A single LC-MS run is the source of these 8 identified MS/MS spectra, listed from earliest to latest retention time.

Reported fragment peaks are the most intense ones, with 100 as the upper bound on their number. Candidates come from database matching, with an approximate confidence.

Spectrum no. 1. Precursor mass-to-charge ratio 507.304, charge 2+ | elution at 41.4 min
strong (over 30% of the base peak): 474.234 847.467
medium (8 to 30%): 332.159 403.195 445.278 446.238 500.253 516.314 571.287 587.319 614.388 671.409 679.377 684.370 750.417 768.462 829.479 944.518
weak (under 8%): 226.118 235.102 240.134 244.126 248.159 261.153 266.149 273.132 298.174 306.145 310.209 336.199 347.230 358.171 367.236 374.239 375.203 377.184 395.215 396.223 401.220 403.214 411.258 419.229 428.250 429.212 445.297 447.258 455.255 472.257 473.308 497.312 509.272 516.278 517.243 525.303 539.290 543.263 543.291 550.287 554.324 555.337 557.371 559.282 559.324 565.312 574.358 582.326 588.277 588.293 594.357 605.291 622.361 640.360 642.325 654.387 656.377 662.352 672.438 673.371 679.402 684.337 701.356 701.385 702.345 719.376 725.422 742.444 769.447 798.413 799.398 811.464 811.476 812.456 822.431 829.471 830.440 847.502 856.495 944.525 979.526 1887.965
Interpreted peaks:
y2 248.159
y3 347.230
y5 557.371
y6 614.388
y7-NH3 725.422
y7 742.444
y8-H2O 811.464
y8-NH3 812.456
y8 829.479
Match: ALSQGPIVTK
Confidence: 90%
Close rivals: n/a
Modified residues: none; Formula: C45H80N12O14; Calculated monoisotopic mass: 1012.5917 Da; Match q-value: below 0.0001; Protein: Phosphatidylglycerol phospholipase C (SPAC4D7.02c, O14169); Location: 270-279; Order not fixed by the main ion series: A1-L2, P6-I7, T9-K10
Likely interfering peptide: APPAYAAINK, 2+, precursor 508.28. Ions: b3 266.149, y3 374.239, y4 445.278, b5 500.253, y5 516.314, b6 571.287, b7 642.325, y6 679.377, y7 750.417, y8 847.467, y9 944.518

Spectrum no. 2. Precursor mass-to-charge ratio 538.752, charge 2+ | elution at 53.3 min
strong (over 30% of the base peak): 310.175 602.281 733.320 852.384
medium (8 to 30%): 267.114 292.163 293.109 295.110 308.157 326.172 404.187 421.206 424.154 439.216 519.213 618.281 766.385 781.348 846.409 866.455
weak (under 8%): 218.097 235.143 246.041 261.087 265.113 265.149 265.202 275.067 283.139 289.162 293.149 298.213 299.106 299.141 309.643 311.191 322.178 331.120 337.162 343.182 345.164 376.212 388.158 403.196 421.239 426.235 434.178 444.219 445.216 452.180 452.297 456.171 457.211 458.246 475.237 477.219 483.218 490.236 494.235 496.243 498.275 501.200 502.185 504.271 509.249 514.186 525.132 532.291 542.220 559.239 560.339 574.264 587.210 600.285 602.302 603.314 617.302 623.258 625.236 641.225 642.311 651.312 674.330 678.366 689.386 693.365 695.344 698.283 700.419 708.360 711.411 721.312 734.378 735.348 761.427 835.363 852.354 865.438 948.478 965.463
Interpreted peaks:
y2-H2O 292.163
y2-NH3 293.149
y2 310.175
b3-H2O 326.172
y3-H2O 421.206
internal MYE 424.154
y3 439.216
internal YEY 456.171
b4-H2O 457.211
y4 602.281
y5 733.320
y6 846.409
Match: ETLMYEYK
Confidence: 99%
Close rivals: n/a
Modified residues: none; Formula: C49H73N9O16S; Calculated monoisotopic mass: 1075.4896 Da; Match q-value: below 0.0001; Protein: Vacuolar transporter chaperone complex subunit 4 (vtc4, P78810); Location: 9-16; Order not fixed by the main ion series: E1-T2, Y7-K8

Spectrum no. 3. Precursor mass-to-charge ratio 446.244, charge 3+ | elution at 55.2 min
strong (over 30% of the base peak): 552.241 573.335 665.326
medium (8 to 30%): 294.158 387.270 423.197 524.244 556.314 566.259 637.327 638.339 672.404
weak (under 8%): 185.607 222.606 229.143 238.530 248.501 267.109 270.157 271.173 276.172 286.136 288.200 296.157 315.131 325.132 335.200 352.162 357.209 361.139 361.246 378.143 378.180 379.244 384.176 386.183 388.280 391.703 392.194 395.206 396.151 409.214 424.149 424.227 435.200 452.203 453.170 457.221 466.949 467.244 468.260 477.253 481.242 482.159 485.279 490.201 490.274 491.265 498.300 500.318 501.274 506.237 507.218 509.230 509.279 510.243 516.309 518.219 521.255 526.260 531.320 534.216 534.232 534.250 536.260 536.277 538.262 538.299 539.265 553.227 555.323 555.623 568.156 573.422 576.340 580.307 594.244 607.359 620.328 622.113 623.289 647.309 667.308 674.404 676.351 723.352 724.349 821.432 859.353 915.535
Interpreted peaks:
internal HE 267.109
y2-NH3 271.173
y2 288.200
b3 294.158
internal HEE-H2O 378.143
y3 387.270
a4 395.206
internal HEE 396.151
b4 423.197
internal GHEE 453.170
y4-H2O 498.300
y4 516.309
a5 524.244
b5-H2O 534.232
b5 552.241
y5-H2O 555.323
y5-NH3 556.314
y5 573.335
a6 637.327
b6-H2O 647.309
b6 665.326
y6 672.404
Match: VGHEELVGEVIR
Confidence: 99%
Close rivals: n/a
Modified residues: none; Formula: C58H97N17O19; Calculated monoisotopic mass: 1335.7147 Da; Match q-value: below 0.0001; Protein: V-type proton ATPase catalytic subunit A (vma1, P31406); Location: 52-63; Order not fixed by the main ion series: V1-H3, I11-R12

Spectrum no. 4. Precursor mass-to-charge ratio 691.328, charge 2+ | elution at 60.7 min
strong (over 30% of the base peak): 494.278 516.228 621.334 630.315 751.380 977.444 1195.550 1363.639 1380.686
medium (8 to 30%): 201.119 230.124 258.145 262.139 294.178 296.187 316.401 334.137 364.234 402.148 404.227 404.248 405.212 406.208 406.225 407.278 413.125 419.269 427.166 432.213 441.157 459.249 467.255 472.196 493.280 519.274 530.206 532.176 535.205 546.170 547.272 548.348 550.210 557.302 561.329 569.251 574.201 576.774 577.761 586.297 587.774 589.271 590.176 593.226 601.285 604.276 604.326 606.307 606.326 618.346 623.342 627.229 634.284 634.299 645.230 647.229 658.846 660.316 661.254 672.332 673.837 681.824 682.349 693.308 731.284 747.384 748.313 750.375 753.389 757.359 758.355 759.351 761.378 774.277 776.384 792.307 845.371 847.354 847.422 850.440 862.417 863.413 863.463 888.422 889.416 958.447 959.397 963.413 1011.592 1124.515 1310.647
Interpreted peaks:
b3 258.145
y4 404.248
b4 405.212
y5 519.274
y11-H2O²⁺ 589.271
y6 618.346
y7 747.384
b8-H2O 845.371
y8 862.417
y9 977.444
y10 1124.515
y11 1195.550
Match: SVAFDDEVDAVSK
Confidence: 99%
Close rivals: n/a
Modified residues: none; Formula: C59H92N14O24; Calculated monoisotopic mass: 1380.6409 Da; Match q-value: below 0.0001; Protein: Probable eukaryotic translation initiation factor 2 subunit beta (tif212, P56329); Location: 27-39; Order not fixed by the main ion series: S1-V2, A10-K13

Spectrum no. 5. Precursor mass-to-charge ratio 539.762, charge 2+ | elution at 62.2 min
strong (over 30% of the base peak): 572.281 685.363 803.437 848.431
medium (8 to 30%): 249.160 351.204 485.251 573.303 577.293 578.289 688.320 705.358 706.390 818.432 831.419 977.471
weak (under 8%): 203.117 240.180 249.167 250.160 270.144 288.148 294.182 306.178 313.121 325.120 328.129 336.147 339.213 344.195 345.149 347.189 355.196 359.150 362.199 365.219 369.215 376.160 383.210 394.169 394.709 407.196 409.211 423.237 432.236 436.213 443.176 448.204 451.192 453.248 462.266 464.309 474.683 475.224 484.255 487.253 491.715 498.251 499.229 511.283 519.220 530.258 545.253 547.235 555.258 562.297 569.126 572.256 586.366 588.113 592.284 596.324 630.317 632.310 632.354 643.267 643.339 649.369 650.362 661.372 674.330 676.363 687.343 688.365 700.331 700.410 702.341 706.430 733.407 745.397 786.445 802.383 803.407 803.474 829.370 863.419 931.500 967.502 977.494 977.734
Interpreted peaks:
y3 485.251
y4-NH3 555.258
y4 572.281
y5 685.363
y6 848.431
y7 977.471
Match: TEYISYFR
Confidence: 99%
Close rivals: n/a
Modified residues: none; Formula: C51H71N11O15; Calculated monoisotopic mass: 1077.5131 Da; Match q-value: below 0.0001; Protein: Phospholipid-transporting ATPase dnf2 (dnf2, Q09891); Location: 185-192; Order not fixed by the main ion series: Y6-R8

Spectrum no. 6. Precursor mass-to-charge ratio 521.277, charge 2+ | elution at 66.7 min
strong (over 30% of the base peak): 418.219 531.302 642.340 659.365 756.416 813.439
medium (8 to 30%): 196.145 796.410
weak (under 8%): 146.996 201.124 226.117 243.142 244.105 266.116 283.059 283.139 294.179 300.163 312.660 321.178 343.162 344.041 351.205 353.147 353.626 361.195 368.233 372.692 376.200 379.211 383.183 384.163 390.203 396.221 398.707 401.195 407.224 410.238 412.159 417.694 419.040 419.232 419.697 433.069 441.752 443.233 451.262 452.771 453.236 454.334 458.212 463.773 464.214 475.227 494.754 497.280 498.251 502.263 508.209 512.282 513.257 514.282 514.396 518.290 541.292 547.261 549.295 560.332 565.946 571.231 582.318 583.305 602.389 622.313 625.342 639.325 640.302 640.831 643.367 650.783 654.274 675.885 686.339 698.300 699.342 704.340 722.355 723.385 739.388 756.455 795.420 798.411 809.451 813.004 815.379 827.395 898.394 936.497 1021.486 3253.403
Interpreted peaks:
a2 201.124
internal GPQ 283.139
y2 361.195
y7-NH3²⁺ 398.707
y3-NH3 401.195
y7²⁺ 407.224
y3 418.219
y8²⁺ 463.773
prec-H2O²⁺ 512.282
y4-NH3 514.282
y4 531.302
y5-NH3 642.340
y5 659.365
y6-NH3 739.388
y6 756.416
y7-NH3 796.410
y7 813.439
Match: DLGPQIGWR
Confidence: 99%
Close rivals: n/a
Modified residues: none; Formula: C47H72N14O13; Calculated monoisotopic mass: 1040.5403 Da; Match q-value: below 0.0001; Protein: Putative enoyl reductase C646.07c (SPBC646.07c, O94511); Location: 76-84; Order not fixed by the main ion series: W8-R9

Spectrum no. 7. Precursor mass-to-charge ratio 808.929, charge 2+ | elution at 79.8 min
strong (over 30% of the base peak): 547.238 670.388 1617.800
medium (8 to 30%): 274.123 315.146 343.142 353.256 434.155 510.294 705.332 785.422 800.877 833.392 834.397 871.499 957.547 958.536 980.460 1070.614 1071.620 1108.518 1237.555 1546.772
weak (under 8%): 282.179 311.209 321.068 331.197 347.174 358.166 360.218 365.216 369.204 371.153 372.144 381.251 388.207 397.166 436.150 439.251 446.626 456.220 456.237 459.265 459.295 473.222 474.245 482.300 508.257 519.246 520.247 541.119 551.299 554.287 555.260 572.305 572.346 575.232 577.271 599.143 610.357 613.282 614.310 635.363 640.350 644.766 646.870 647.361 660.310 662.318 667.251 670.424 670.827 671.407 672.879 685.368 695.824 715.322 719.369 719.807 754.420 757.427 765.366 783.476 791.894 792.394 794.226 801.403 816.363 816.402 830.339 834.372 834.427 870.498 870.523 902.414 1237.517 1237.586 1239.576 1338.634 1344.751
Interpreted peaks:
b2 274.123
y4 360.218
b3 434.155
y5 459.295
a4 519.246
b4 547.238
b5 660.310
y7 670.388
y8 783.476
b7-H2O 816.363
b7 834.397
y9 870.498
y10 957.547
y11 1070.614
y11 iso1 1071.620
Match: IC(cam)C(cam)LISSLPNVGVGK
Confidence: 99%
Close rivals: n/a
Modified residues: carbamidomethylation on C2 and carbamidomethylation on C3; Formula: C69H121N19O21S2; Calculated monoisotopic mass: 1615.8426 Da; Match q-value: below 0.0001; Protein: Protein transport protein sec24 (sec24, Q9UUI5); Location: 461-475; Order not fixed by the main ion series: I1-C2, P9-N10, G12-K15
Likely interfering peptide: APLVEQFQGAWSER, 2+, precursor 809.40. Ions: b4 381.251, b5 510.294, y4 577.271, y6 705.332, b7 785.422, y7 833.392, y8 980.460, y9 1108.518, y10 1237.555, y13 1546.772

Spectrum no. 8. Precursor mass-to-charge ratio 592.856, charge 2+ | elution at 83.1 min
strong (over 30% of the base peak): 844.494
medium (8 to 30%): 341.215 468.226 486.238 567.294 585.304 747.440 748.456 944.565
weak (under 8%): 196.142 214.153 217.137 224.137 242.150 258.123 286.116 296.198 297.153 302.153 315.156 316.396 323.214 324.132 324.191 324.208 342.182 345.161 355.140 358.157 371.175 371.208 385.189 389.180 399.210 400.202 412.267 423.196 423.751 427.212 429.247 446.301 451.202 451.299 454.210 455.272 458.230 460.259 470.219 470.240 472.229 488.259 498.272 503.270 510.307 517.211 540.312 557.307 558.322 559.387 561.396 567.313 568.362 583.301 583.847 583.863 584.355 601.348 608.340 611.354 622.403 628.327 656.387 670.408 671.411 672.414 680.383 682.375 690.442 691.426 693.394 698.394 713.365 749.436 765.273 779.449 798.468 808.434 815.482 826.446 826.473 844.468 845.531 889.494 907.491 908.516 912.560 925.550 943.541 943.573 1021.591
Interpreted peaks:
a2 214.153
b2-H2O 224.137
b2 242.150
internal GML 302.153
b3-H2O 323.214
b3-NH3 324.191
b3 341.215
internal VPGM 385.189
y4 446.301
internal PGMLS 486.238
y5 559.387
prec-H2O²⁺ 583.847
prec-NH3²⁺ 584.355
internal PGMLSV 585.304
y6-H2O 672.414
y7 747.440
b8-H2O 808.434
b8 826.446
y8-H2O 826.473
y8 844.494
b9-H2O 907.491
y9-H2O 925.550
y9 943.573
b10-NH3 1021.591
Match: QLVPGMLSVLK
Confidence: 99%
Close rivals: n/a
Modified residues: none; Formula: C54H97N13O14S; Calculated monoisotopic mass: 1183.6999 Da; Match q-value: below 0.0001; Protein: Sterol-4-alpha-carboxylate 3-dehydrogenase erg26, decarboxylating (erg26, O43050); Location: 180-190; Order not fixed by the main ion series: Q1-L2, G5-M6, V9-K11

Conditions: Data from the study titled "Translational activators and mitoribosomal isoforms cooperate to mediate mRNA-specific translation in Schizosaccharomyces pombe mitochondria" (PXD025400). This sample is of Schizosaccharomyces pombe 927 origin. Sample details: material: mitochondria; extract: anti-cMyc immunoprecipitate. Digestion of the proteins employed trypsin. Analysis was carried out on timsTOF Pro.